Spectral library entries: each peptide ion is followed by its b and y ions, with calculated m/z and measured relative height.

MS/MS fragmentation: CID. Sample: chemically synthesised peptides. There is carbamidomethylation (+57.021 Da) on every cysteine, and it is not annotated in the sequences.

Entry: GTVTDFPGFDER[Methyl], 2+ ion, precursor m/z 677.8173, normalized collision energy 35
318.1772 : 6 y2+
359.1925 : 5 b4+
433.2041 : 6 y3+
441.2112 : 4 y7++
474.2195 : 11 b5+
549.2485 : 5 y9++
580.2725 : 2 y4+
598.7828 : 16 y10++
621.2878 : 38 b6+
637.2940 : 8 y5+
649.3066 : 3 y11++
718.3406 : 3 b7+
734.3468 : 100 y6+
775.3621 : 1 b8+
881.4152 : 38 y7+
922.4305 : 4 b9+
996.4421 : 22 y8+
1037.4574 : 4 b10+
1097.4899 : 19 y9+
1166.5000 : 1 b11+

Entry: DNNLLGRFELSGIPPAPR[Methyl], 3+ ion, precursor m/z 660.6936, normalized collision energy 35
276.1686 : 24 y5++
286.1874 : 2 y2+
454.2773 : 7 y4+
530.2645 : 2 b9++
551.3300 : 100 y5+
570.2882 : 3 b5+
586.8066 : 8 b10++
627.3097 : 1 b6+
630.3226 : 8 b11++
715.3754 : 73 b13++
721.4355 : 4 y7+
762.4383 : 2 y14++
763.9017 : 3 b14++
783.4108 : 2 b7+
808.4676 : 3 y8+
812.4281 : 1 b15++
818.9803 : 2 y15++
847.9467 : 1 b16++
876.0018 : 3 y16++
921.5516 : 1 y9+
933.0233 : 5 y17++
1316.6593 : 2 b12+
1429.7434 : 9 b13+

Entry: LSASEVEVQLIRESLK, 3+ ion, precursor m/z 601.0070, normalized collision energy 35
201.1234 : 7 b2+
359.1925 : 2 b4+
488.2351 : 2 b5+
493.8033 : 1 y8++
543.3375 : 2 y9++
587.3035 : 2 b6+
607.8588 : 2 y10++
657.3930 : 13 y11++
721.9143 : 16 y12++
765.4303 : 43 y13++
800.9489 : 100 y14++
844.4649 : 79 y15++

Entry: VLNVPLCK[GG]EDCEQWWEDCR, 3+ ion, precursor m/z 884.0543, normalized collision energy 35
327.2027 : 66 b3+
335.1496 : 41 y2+
383.1529 : 1 y5++
426.2711 : 78 b4+
450.1765 : 21 y3+
476.1925 : 5 y6++
519.7919 : 1 b8++
523.3239 : 4 b5+
540.2218 : 5 y7++
579.2191 : 45 y4+
584.3132 : 3 b9++
604.7431 : 1 y8++
636.4079 : 9 b6+
641.8267 : 3 b10++
684.7584 : 10 y9++
721.8420 : 3 b11++
742.2719 : 41 y10++
765.2985 : 88 y5+
786.3633 : 5 b12++
796.4386 : 11 b7+
806.7932 : 3 y11++
850.3925 : 19 b13++
927.8621 : 16 y12++
943.4322 : 41 b14++
951.3777 : 55 y6+
1007.8774 : 30 y13++
1036.4718 : 27 b15++
1038.5764 : 5 b8+
1064.4196 : 19 y14++
1079.4364 : 15 y7+
1100.9932 : 17 b16++
1158.5066 : 20 b17++
1162.4801 : 36 y16++
1167.6190 : 6 b9+
1208.4789 : 5 y8+
1219.5016 : 100 y17++
1238.5220 : 2 b18++
1276.0436 : 11 y18++
1282.6460 : 9 b10+
1368.5095 : 10 y9+
1442.6766 : 3 b11+
1483.5365 : 5 y10+
1571.7192 : 3 b12+
1612.5791 : 2 y11+
1699.7778 : 2 b13+

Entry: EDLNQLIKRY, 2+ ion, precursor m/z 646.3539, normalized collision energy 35
245.0768 : 3 b2+
338.1823 : 16 y2+
410.7556 : 2 y6++
466.2773 : 19 y3+
467.7771 : 10 y7++
524.3191 : 63 y8++
555.8170 : 100 b9++
579.3613 : 23 y4+
581.8326 : 23 y9++
600.2624 : 5 b5+
692.4454 : 15 y5+
713.3464 : 3 b6+
820.5040 : 11 y6+
826.4305 : 3 b7+
934.5469 : 6 y7+
1110.6266 : 5 b9+